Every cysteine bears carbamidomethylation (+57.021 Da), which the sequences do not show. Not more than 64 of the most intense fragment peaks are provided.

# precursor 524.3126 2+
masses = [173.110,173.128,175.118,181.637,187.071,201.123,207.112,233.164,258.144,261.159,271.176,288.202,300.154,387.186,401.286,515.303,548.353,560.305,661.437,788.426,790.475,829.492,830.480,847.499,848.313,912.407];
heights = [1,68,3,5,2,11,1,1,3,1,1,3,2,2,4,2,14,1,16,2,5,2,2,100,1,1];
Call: SIGELFILR, 99%
Chemical formula: C49H82N12O13 | Calculated mass: 1046.6124 Da | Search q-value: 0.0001 | Source protein: Sporulation protein RMD1 (RMD1, Q03441) | Location: 326-334 | Taxon: Saccharomyces cerevisiae
Ions assigned: 173.128: a2, 175.118: y1, 187.071: int(GE), 201.123: b2, 233.164: int(LF-CO), 258.144: b3, 261.159: int(LF), 271.176: y2-NH3, 288.202: y2, 300.154: int(IGE), 387.186: b4, 401.286: y3, 515.303: prec-H2O^2, 548.353: y4, 661.437: y5, 790.475: y6, 829.492: y7-H2O, 830.480: y7-NH3, 847.499: y7

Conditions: Derived from Saccharomyces cerevisiae. Vacuole isolation from stationary-phase cells; digestion with the Preomics iST kit; label-free DDA on an Orbitrap Eclipse with FAIMS (-45/-65 V); Proteome Discoverer search against UniProt yeast, 1% FDR. Sample details: strain: BY4741; material: isolated vacuoles; genotype: vps35 deletion; time: stationary phase. enzyme=trypsin. The instrument was Orbitrap Eclipse, and the fragmentation method was HCD.